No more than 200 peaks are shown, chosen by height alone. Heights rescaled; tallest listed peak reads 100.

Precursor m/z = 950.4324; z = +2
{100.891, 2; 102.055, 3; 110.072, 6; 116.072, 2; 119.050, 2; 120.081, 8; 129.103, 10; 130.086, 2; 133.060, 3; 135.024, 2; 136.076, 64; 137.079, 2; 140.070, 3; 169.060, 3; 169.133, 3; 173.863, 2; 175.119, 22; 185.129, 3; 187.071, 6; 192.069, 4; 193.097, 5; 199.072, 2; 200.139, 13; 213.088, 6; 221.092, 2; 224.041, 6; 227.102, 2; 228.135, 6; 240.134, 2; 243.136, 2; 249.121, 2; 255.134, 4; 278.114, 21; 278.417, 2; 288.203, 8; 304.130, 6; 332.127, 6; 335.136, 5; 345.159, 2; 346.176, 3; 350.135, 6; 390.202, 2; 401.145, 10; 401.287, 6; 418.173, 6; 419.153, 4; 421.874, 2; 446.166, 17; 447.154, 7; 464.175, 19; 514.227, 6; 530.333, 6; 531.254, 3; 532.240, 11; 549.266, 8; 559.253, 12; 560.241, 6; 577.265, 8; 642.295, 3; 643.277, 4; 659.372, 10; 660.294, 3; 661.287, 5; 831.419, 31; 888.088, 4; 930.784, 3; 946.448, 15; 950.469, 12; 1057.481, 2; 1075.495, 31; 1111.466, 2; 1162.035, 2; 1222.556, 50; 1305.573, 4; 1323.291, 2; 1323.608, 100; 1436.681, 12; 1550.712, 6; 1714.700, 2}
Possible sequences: unidentified
Observed mass: 1898.850 Da

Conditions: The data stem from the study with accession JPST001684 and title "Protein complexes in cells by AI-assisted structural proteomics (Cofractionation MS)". Species of origin: Bacillus subtilis subsp. subtilis str. 168. The proteins underwent trypsin digestion. Measured on Q Exactive.